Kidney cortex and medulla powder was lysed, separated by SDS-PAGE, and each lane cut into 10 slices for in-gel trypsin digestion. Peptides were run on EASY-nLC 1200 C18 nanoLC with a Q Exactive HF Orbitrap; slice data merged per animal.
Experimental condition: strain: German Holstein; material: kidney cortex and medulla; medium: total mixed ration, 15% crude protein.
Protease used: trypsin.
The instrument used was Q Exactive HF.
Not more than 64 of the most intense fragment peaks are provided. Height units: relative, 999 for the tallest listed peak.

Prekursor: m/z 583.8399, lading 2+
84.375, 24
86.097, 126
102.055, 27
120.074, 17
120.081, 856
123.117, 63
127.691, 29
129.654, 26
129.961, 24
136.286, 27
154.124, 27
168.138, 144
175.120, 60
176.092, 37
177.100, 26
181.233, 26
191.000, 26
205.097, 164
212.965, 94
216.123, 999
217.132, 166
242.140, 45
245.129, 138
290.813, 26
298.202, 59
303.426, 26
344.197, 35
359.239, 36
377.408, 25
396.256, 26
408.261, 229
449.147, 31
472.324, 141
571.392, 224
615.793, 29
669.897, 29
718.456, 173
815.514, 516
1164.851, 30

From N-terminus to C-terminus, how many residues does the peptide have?
10 residues long.

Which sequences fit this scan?
FGFPFVLALR
Posterior probability: 0.99

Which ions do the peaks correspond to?
Imm-F 120.081 | y7 815.514 | y7^2 408.261 | y5 571.392 | y6 718.456 | internal FP-CO 217.132 | b2 205.097 | y4 472.324 | internal FP 245.129 | Imm-L/I 86.097 | y1 175.120 | y3 359.239 | internal PFV 344.197 | a2 177.100

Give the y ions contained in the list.
y1, y3, y4, y5, y6 and y7.

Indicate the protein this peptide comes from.
2-oxo-4-hydroxy-4-carboxy-5-ureidoimidazoline decarboxylase (URAD, A5PJD0), residues 115 to 124.

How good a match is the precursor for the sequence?
The error is +0.4 ppm relative to the theoretical m/z of 583.8397.